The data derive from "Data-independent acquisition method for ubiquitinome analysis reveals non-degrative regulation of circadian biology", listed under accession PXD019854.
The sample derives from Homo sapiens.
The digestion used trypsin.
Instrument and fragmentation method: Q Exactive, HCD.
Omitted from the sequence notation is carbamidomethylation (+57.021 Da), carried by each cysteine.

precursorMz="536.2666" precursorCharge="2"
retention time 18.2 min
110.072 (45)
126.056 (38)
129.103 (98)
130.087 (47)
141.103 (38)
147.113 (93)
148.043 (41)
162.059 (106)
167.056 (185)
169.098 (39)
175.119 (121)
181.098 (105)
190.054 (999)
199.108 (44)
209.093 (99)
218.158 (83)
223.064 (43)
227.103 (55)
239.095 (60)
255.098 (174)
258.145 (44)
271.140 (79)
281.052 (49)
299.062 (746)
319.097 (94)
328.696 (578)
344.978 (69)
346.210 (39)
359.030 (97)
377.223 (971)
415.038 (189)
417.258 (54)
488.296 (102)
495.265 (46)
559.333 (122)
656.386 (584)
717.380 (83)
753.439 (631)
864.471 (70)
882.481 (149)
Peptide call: (+42.01)-M(+15.99)EPPAAK(+114.04)R, near certain, 99%
Molecular formula: C44H74N14O15S | Calculated mass: 1070.5179 Da | Matched intensity: 69% | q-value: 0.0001 | Protein's organism: Homo sapiens
Fragment matches: 141.103 (int PA-CO), 162.059 (a1), 169.098 (int PA), 175.119 (y1), 190.054 (b1), 199.108 (int EP-CO), 209.093 (int EP-H2O), 227.103 (int EP), 255.098 (b2-CH4SO), 319.097 (b2), 328.696 (y5 2+), 377.223 (y6 2+), 417.258 (y2), 488.296 (y3), 559.333 (y4), 656.386 (y5), 753.439 (y6), 864.471 (y7-H2O), 882.481 (y7)